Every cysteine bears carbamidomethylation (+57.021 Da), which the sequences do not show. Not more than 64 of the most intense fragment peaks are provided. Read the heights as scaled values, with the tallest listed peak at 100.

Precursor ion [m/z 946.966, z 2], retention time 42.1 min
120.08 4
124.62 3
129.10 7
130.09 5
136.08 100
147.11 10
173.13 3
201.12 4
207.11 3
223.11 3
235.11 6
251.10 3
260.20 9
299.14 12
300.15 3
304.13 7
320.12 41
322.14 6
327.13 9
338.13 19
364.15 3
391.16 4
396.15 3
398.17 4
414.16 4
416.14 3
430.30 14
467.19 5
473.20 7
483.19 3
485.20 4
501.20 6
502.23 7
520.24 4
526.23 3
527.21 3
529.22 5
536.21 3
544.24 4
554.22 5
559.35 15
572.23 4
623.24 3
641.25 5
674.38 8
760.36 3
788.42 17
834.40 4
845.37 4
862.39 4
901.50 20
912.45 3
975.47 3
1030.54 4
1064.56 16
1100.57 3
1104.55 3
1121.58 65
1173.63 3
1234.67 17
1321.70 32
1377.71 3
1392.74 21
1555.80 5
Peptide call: SSYYASLGYLNDEGIIK (99%)
PTMs: none; Formula: C86H129N19O29; Calculated mass: 1891.9204 Da; Explained intensity: 85%; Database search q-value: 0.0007; Observed mass: 1891.917 Da
Labelled peaks: 129.10 y1-18; 130.09 y1-17; 136.08 imm(Y); 147.11 y1; 173.13 internal SL-28; 201.12 internal SL; 207.11 internal YA-28; 223.11 internal SY-28; 235.11 internal YA; 251.10 internal SY; 260.20 y2; 299.14 internal YY-28; 304.13 internal YAS-18; 320.12 b3-18; 322.14 internal YAS; 327.13 internal YY; 338.13 b3; 398.17 internal YYA; 414.16 internal SYY; 430.30 y4; 473.20 a4; 483.19 b4-18; 485.20 internal SYYA; 501.20 b4; 544.24 a5; 554.22 b5-18; 559.35 y5; 572.23 b5; 641.25 b6-18; 674.38 y6; 788.42 y7; 901.50 y8; 1064.56 y9; 1104.55 y10-17; 1121.58 y10; 1234.67 y11; 1321.70 y12; 1392.74 y13; 1555.80 y14

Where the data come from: The enzyme used for digestion was trypsin. Instrument: Q Exactive HF (fragmentation by HCD).